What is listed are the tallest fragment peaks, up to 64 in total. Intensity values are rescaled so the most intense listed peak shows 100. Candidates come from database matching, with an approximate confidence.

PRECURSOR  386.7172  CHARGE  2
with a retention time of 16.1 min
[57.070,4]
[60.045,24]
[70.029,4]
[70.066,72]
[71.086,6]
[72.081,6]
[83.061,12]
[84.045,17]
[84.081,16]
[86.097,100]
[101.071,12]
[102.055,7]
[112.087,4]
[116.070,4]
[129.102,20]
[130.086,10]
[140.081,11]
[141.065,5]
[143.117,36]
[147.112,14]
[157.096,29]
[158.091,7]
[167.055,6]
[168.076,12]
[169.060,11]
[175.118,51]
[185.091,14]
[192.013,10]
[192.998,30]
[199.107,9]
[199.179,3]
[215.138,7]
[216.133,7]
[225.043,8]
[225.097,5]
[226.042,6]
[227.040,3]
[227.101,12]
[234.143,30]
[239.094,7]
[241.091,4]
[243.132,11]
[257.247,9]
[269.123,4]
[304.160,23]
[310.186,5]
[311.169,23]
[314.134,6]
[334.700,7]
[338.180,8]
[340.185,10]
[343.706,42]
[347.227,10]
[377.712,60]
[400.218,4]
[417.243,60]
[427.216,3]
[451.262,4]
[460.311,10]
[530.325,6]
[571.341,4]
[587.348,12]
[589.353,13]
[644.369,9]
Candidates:
#1 QGGILER (0.99)
Chemical formula: C32H57N11O11 | Error: -5.2 ppm | Share of listed intensity explained: 41% | Bonds covered: 6 of 6 | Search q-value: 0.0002 | Protein: Large ribosomal subunit protein uL24 (rplX, A0A0K2G9M7)
Assigned peaks:
  84.045 imm. E-H2O
  86.097 imm. L/I
  101.071 a1
  102.055 imm. E
  112.087 imm. R-NH3
  158.091 a2
  168.076 b2-H2O
  169.060 b2-NH3
  175.118 y1
  225.097 b3-H2O
  304.160 y2
  338.180 b4-H2O
  377.712 prec-H2O++
  400.218 y3-NH3
  417.243 y3
  451.262 b5-H2O
  530.325 y4
  587.348 y5
  644.369 y6

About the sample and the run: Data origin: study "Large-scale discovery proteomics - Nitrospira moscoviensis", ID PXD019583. The material is from Nitrospira moscoviensis. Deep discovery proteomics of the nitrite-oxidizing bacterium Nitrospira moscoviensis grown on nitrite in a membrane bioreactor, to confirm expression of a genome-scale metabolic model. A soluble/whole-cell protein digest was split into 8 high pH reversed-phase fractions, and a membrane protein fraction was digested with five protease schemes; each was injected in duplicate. Experimental condition: run type: fraction series; strain: M-1; genome: NZ_CP011801.1; material: cells; medium: NOB mineral salts medium with nitrite; setting: membrane bioreactor, steady state; extract: soluble protein fraction, high pH reversed-phase fractionated; fraction: high pH fraction 2. Digestion enzyme: trypsin. MS/MS acquired on Q Exactive.